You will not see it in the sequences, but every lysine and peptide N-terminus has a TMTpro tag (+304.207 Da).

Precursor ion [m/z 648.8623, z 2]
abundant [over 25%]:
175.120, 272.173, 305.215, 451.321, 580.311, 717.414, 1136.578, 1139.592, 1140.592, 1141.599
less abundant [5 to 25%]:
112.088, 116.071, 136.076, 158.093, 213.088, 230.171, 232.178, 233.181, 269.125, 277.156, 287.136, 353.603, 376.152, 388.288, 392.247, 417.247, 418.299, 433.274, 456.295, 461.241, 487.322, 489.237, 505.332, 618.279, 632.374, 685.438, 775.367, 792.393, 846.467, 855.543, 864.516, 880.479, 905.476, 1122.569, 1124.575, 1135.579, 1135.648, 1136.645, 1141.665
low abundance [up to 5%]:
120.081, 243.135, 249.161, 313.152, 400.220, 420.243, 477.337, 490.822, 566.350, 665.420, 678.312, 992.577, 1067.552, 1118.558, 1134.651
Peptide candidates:
- SLPDYLER [0.99]
Modified residues: only the fixed ones
Formula: C52[13C]7H94N12[15N]2O18
Calculated monoisotopic mass: 1295.7046 Da
Precursor mass error: +4.2 ppm
Share of listed intensity explained: 47%
Cleavages seen: 5 of 7
Protein match: Apolipoprotein B-100 (Apob, E9Q414)
Measured neutral mass: 1295.710 Da
Assigned peaks: R-NH3 immonium 112.09, Y immonium 136.08, y1-NH3 158.09, y1 175.12, y2-NH3 287.14, tag ion 305.22, int. PDY 376.15, b1 392.25, y3-NH3 400.22, y3 417.25, a2 477.34, b2-H2O 487.32, int. LPDY 489.24, b2 505.33, y4 580.31, int. PDYLE 618.28, y5-NH3 678.31, b4 717.41, y6-NH3 775.37, y6 792.39, b5 880.48, y7 905.48

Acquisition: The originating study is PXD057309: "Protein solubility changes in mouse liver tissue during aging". Sample source (organism): Mus musculus. Sample conditions: run type: fraction series; material: liver; fraction: 31. Enzymatic digestion was performed using trypsin. The spectra come from Orbitrap Exploris 480, and fragmentation was by HCD.